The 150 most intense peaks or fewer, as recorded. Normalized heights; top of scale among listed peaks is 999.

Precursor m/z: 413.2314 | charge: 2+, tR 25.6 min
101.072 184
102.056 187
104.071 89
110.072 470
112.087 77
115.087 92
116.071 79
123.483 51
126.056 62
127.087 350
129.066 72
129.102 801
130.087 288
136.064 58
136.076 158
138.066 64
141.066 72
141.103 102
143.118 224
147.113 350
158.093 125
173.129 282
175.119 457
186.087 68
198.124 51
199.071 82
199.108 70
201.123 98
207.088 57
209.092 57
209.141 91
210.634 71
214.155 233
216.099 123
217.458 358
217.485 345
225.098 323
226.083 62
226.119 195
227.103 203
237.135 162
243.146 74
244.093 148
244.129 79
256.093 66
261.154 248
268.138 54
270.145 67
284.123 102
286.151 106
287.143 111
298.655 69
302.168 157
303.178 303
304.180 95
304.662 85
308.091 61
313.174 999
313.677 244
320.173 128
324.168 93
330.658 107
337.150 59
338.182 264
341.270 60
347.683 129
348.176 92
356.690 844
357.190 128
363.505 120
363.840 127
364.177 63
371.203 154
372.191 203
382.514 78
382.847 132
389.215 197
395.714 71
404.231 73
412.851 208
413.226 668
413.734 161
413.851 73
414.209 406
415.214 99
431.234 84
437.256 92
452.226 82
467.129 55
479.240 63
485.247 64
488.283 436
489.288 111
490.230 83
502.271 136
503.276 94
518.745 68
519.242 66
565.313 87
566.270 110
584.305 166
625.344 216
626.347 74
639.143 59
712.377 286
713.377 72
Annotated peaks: 313.17 = y5^2, 356.69 = y6^2, 129.10 = y1-H2O, 110.07 = Imm-H, 488.28 = y4, 147.11 = y1, 130.09 = y1-NH3, 712.38 = y6, 173.13 = a2, 338.18 = b3, 261.15 = y2, 313.68 = y5^2 13C, 625.34 = y5, 372.19 = y3-NH3, 389.22 = y3, 101.07 = Imm-Q, 371.20 = y3-H2O, 347.68 = y6-H2O^2, 357.19 = y6^2 13C, 320.17 = b3-H2O, 489.29 = y4 13C, 201.12 = b2, 324.17 = internal SHV, 437.26 = b4, 348.18 = y6-NH3^2, 565.31 = b5, 304.66 = y5-NH3^2, 452.23 = internal SHVQ, 244.13 = y2-NH3, 243.15 = y2-H2O, 626.35 = y5 13C, 404.23 = precursor-H2O^2, 713.38 = y6 13C, 479.24 = internal HVQN
What it could be:
#1 LSHVQNK, probability 99%
Modifications: none
Formula: C35H60N12O11
Theoretical neutral mass: 824.4505 Da
Error: -2.7 ppm
Intensity explained: 45%
Measured neutral mass: 824.448 Da
Termini: one end was not made by the enzyme
Order not shown by the fragments: none

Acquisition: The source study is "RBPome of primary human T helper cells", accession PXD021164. Species: Homo sapiens. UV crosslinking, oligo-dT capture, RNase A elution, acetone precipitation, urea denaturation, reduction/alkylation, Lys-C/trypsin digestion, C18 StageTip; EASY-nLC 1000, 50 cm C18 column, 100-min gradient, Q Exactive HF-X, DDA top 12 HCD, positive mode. Conditions of this sample: material: CD4+ T helper cells (TH0 culture); treatment: UV crosslinking; extract: oligo-dT RNA interactome capture eluate, RNase treated. The protease here was trypsin. The peptide ions were fragmented by HCD.